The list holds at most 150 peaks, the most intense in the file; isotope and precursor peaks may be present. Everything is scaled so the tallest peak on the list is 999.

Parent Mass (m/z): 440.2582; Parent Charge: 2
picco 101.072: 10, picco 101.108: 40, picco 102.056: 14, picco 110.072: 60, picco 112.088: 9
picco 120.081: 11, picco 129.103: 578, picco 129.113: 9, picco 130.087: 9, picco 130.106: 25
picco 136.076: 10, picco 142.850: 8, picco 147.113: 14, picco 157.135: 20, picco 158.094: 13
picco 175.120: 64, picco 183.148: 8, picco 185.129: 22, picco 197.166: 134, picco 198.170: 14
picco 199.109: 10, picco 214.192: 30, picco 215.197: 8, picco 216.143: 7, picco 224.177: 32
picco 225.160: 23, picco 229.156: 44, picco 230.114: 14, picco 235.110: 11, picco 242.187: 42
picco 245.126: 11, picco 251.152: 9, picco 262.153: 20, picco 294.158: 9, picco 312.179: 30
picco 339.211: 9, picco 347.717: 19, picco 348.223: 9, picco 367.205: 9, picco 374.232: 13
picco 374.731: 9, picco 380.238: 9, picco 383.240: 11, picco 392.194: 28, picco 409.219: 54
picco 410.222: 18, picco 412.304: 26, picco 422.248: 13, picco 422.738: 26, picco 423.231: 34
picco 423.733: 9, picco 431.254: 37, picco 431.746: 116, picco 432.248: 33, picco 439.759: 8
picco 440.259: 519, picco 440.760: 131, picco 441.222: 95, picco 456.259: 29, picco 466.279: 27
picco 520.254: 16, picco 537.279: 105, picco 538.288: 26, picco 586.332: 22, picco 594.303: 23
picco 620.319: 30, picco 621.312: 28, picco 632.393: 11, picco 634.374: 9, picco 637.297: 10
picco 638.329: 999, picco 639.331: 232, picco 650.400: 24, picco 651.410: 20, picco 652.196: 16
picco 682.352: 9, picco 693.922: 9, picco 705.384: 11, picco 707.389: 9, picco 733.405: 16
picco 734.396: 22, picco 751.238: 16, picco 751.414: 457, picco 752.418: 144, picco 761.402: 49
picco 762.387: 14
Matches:
1. KITQFSR: very high
Modified residues: none
Elemental formula: C39H66N12O11
Calculated monoisotopic mass: 878.4974 Da
Explained intensity: 66%
Backbone bonds with an ion: 6 of 6
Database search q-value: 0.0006
From protein: Hydrophobic/amphiphilic exporter-1, HAE1 family (SAMN02745219_02166, A0A1M6I0K6)
Protein positions: 265-271
Observed mass: 878.502 Da
Order taken from the database: none
Matched peaks: 101.072 immonium Q, 101.108 a1, 112.088 immonium R-NH3, 120.081 immonium F, 129.113 immonium R, 158.094 y1-NH3, 175.120 y1, 214.192 a2, 215.197 a2 iso1, 224.177 b2-H2O, 225.160 b2-NH3, 230.114 int. TQ, 235.110 int. FS, 242.187 b2, 245.126 y2-NH3, 262.153 y2, 367.205 y6-H2O++, 392.194 y3-NH3, 409.219 y3, 410.222 y3 iso1, 431.254 precursor-H2O++, 431.746 precursor-NH3++, 432.248 precursor-NH3++ iso1, 440.259 precursor++, 440.760 precursor++ iso1, 520.254 y4-NH3, 537.279 y4, 620.319 y5-H2O, 638.329 y5, 639.331 y5 iso1, 733.405 y6-H2O, 751.414 y6, 752.418 y6 iso1

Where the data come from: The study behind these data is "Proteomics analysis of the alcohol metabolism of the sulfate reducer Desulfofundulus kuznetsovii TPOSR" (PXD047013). The sample was taken from Desulfofundulus sp. TPOSR. Conditions of this sample: strain: TPOSR (DSM 110707); genome: GCF_011393055.1; material: cells; treatment: lactate (20 mM) as electron donor; time: mid-exponential phase. The protease here was trypsin. For these measurements the instrument was Orbitrap Exploris 480 and fragmentation was done by HCD.